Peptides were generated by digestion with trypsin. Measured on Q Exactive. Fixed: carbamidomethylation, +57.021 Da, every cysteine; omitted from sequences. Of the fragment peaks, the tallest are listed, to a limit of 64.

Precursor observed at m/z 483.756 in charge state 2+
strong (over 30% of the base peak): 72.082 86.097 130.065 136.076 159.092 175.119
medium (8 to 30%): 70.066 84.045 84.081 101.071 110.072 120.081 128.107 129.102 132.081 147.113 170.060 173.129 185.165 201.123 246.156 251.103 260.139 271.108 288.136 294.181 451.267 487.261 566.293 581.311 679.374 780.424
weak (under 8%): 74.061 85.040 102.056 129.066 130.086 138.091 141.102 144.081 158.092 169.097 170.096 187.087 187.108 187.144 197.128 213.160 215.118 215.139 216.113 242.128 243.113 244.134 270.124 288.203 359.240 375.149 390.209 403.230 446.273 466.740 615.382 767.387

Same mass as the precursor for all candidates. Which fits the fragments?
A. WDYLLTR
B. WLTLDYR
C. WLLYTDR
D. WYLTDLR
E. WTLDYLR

Which one? E, WTLDYLR.

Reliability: 0.99
Fragment annotation:
74.061,imm(T)
86.097,imm(L/I)
136.076,imm(Y)
158.092,y1-NH3+
159.092,imm(W)
175.119,y1+
187.144,int. TL-CO
197.128,int. TL-H2O
215.139,int. TL
260.139,a2+
270.124,b2-H2O+
288.136,b2+
288.203,y2+
451.267,y3+
566.293,y4+
679.374,y5+
780.424,y6+